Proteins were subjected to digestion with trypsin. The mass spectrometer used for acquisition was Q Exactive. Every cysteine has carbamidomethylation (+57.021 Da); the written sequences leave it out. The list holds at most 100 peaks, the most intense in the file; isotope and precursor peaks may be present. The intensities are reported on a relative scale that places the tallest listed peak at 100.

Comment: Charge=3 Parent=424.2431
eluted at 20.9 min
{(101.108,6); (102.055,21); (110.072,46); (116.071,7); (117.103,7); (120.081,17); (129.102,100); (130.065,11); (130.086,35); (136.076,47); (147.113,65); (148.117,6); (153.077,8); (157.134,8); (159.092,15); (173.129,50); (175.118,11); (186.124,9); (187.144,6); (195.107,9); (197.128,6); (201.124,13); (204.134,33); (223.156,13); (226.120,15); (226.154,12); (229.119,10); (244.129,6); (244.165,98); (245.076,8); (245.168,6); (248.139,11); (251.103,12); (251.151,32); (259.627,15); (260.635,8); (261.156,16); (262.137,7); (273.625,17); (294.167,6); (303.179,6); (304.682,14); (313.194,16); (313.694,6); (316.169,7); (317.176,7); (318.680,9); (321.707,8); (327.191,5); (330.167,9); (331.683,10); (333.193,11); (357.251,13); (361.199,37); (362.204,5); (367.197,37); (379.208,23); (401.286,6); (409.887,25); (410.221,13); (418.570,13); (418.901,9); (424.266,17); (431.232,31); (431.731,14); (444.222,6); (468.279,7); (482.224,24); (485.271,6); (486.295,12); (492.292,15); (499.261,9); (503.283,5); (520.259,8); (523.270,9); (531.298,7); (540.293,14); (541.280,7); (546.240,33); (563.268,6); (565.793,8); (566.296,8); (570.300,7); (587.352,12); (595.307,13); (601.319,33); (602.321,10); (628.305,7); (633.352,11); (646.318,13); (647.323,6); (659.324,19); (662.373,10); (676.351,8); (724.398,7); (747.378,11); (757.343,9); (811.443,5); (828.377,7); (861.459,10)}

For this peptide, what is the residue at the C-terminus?
Lysine, i.e. K.

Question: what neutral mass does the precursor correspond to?
1269.707 Da, the result of (m/z minus 1.00728) times 3.

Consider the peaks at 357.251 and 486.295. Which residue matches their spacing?
Observed 129.044, residue mass 129.043, matched to glutamate (E).

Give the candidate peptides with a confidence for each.
1. KKWNLDELPK | confident

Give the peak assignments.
{"101.11": "a1", "102.06": "imm. E", "129.10": "b2²⁺", "130.09": "y1-NH3", "147.11": "y1", "148.12": "y1+i", "159.09": "imm. W", "226.15": "y2-H2O", "244.17": "y2", "245.17": "y2+i", "327.19": "b5-NH3²⁺", "357.25": "y3", "418.57": "prec-NH3³⁺", "418.90": "prec-NH3³⁺+i", "468.28": "y4-H2O", "486.30": "y4", "540.29": "b4-NH3", "601.32": "y5", "602.32": "y5+i"}

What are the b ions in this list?
b2.

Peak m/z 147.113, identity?
m/z 147.113, ion y1, the last residue (K), charge 1+.

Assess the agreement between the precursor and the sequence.
Expected m/z 424.2433; deviation -0.5 ppm.

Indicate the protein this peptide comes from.
Probable ATP-dependent RNA helicase DDX5 (DDX5, P17844), residues 44 to 53.